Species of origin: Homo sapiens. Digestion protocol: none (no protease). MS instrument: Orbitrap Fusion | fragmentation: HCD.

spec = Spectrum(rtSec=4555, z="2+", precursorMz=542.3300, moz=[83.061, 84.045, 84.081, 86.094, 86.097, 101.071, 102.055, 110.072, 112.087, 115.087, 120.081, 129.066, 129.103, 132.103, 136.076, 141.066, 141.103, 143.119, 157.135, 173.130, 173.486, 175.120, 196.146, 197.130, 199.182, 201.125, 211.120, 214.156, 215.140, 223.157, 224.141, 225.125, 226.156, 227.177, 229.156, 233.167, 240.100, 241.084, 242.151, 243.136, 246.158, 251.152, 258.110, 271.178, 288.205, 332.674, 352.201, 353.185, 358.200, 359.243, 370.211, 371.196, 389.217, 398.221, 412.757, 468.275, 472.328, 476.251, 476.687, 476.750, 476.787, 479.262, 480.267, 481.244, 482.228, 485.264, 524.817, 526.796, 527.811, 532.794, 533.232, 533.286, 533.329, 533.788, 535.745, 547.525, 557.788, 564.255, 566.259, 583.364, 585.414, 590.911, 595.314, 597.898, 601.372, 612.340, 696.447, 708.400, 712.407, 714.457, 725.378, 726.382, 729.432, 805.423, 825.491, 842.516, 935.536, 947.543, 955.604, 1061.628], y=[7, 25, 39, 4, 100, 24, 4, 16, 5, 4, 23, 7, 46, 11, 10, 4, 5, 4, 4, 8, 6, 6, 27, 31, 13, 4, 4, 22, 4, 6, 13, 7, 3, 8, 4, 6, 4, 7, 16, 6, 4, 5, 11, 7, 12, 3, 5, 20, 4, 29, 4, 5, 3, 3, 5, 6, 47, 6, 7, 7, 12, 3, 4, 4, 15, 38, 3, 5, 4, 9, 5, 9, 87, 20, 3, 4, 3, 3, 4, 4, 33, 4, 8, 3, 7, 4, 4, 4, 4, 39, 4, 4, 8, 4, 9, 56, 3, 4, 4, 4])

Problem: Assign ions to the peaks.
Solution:
y1 132.10
y2 288.21
y3 359.24
y4 472.33
y5 585.41
y6 714.46
y7 842.52
y8 955.60
b2 242.15
b3 370.21
b5 612.34
b8^2 476.79
y2-17 271.18
y6-18 696.45
y7-17 825.49
y7-18^2 412.76
b2-18 224.14
b2-17 225.13
b3-18 352.20
b3-17 353.19
b4-18 481.24
b4-17 482.23
b5-17 595.31
b6-17 708.40
b8-17 935.54
b8-17^2 468.28
a1 101.07
a2 214.16
p-18^2 533.33
II-28 internal 199.18
EI-28 internal 215.14
II internal 227.18
QE-18 internal 240.10
EI internal 243.14
QE internal 258.11
LQE internal 371.20
immonium E-18 84.05
immonium L/I 86.10
immonium E 102.06
immonium R-17 112.09

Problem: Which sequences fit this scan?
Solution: QLQEIIARL (confident, 99%)

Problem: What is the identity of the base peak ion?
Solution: The identity of the m/z 86.097 peak is immonium L/I: the immonium ion of leucine or isoleucine.

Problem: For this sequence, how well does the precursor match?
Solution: Theory gives m/z 542.3297; the error is then +0.6 ppm.

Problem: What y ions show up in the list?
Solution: y1, y2, y3, y4, y5, y6, y7 and y8.

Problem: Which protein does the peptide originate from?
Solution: ATP-dependent RNA helicase DDX54 (DDX54, Q8TDD1), residues 260 to 268.